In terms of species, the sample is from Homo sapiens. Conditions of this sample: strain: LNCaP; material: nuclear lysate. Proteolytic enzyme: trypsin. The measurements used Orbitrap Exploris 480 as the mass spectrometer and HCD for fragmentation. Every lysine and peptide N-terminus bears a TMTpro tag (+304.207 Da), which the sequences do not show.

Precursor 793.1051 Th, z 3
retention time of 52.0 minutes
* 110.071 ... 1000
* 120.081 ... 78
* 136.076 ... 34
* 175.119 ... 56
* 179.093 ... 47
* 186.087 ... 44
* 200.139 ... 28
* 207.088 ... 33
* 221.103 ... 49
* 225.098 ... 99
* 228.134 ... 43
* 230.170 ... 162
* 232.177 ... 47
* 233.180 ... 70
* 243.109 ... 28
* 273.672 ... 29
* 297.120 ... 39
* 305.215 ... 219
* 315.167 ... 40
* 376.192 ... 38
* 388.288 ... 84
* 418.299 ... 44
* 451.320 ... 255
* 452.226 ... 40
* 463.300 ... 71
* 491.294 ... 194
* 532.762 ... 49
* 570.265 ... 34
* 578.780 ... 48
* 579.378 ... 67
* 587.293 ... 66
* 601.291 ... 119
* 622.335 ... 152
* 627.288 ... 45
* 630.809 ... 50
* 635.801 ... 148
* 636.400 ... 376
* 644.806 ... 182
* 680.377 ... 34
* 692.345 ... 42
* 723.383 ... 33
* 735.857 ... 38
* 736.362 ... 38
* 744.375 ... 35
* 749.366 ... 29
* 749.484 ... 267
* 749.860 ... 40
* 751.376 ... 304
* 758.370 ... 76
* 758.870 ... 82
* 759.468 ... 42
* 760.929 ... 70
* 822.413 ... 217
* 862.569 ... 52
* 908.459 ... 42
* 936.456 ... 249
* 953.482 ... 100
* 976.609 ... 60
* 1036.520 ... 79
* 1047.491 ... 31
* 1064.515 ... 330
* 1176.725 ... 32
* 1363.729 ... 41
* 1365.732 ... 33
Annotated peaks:
H immonium: 110.071
y3: 636.400
b6: 1064.515
b3: 751.376
y4: 749.484
y1: 451.320
b5: 936.456
tag ion: 305.215
b4: 822.413
b1: 491.294
b8^2: 644.806
b2: 622.335
b8-H2O^2: 635.801
b7^2: 601.291
internal-HS: 225.098
b10^2 iso1: 758.870
a6: 1036.520
b10^2: 758.370
a1: 463.300
y2: 579.378
y6: 976.609
y5: 862.569
internal-AN: 186.087
internal-LN: 228.134
a5: 908.459
b9-H2O^2: 692.345
internal-SLN: 315.167
internal-HSLN: 452.226
b10-NH3^2: 749.860
internal-HS-H2O: 207.088
a3: 723.383
y8: 1176.725
b6-NH3: 1047.491
b10-H2O^2: 749.366
internal-NQ: 243.109
internal-LN-CO: 200.139
Proposed sequence: WMEANQHSLNILGQK (prob. 0.99)
Modified residues: only the fixed ones; Calculated mass: 2376.2869 Da; Precursor error: +2.7 ppm; Matched intensity: 77%; Bonds covered: 14 of 14; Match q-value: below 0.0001; Protein match: RNA-binding protein 10 (RBM10, P98175); Species: Homo sapiens; Observed mass: 2376.293 Da